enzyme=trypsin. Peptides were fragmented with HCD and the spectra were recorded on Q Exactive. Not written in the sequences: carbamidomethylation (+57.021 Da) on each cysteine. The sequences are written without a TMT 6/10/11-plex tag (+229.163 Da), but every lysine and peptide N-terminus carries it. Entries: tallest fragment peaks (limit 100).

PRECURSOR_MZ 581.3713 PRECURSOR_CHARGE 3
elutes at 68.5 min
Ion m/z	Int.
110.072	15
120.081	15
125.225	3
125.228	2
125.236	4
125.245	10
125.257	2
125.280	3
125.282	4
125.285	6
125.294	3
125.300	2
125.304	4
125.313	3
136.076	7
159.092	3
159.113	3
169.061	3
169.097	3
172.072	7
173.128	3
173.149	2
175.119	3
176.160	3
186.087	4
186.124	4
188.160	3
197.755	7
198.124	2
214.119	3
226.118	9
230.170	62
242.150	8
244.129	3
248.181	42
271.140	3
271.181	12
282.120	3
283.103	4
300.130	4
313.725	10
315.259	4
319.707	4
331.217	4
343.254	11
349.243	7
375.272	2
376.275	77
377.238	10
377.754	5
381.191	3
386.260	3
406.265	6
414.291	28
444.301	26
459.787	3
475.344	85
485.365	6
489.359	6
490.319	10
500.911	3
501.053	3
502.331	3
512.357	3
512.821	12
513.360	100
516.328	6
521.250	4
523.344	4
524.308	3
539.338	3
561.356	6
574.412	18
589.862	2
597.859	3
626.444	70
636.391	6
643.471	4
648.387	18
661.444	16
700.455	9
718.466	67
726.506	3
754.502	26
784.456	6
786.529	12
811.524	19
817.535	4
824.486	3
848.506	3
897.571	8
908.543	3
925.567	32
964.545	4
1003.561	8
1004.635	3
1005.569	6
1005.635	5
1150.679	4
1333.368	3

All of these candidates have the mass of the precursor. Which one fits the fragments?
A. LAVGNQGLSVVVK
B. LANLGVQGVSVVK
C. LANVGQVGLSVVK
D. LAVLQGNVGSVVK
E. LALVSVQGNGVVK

It's D: LAVLQGNVGSVVK.

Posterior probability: 99%
Explained peaks: 172.072 = internal GN, 186.087 = internal QG, 186.124 = internal NV-CO, 214.119 = internal NV, 226.118 = internal VGS-H2O, 230.170 = tag ion, 242.150 = internal LQ, 244.129 = internal VGS, 271.140 = internal GNV, 300.130 = internal QGN, 315.259 = a1, 343.254 = b1, 376.275 = y1, 414.291 = b2, 475.344 = y2, 485.365 = a3, 513.360 = b3, 574.412 = y3, 626.444 = b4, 661.444 = y4, 700.455 = y5-H2O, 718.466 = y5, 726.506 = a5, 754.502 = b5, 811.524 = b6, 817.535 = y6, 897.571 = a7, 908.543 = b7-NH3, 925.567 = b7, 1150.679 = b10-H2O